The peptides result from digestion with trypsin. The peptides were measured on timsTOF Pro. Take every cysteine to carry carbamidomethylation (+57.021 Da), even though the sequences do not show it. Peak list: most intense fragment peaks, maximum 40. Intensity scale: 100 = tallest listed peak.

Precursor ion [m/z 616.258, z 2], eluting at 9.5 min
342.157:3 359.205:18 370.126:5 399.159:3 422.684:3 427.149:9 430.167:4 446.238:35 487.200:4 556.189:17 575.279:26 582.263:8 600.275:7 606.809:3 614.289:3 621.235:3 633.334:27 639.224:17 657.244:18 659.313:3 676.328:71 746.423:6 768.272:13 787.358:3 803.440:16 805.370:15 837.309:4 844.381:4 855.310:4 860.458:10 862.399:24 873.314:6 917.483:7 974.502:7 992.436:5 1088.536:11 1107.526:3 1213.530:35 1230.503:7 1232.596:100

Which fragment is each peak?
- y3 +PSR, 359.205
- y4 +S, 446.238
- y5 +E, 575.279
- y6 +T, 676.328
- y7 +E, 805.370
- y8 +G, 862.399
- b3 +[Gln->pyro-Glu]-QEE, 370.126
- b4 +G, 427.149
- b5 +E, 556.189
- b6 +T, 657.244
- b8 +ES, 873.314
- y7-H2O, 787.358
- y8-H2O, 844.381
- b6-H2O, 639.224
- b7-H2O, 768.272
- b8-H2O, 855.310

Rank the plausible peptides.
[Gln->pyro-Glu]-QEEGETESPSR
Certainty: 0.99

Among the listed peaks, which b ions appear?
b3, b4, b5, b6 and b8.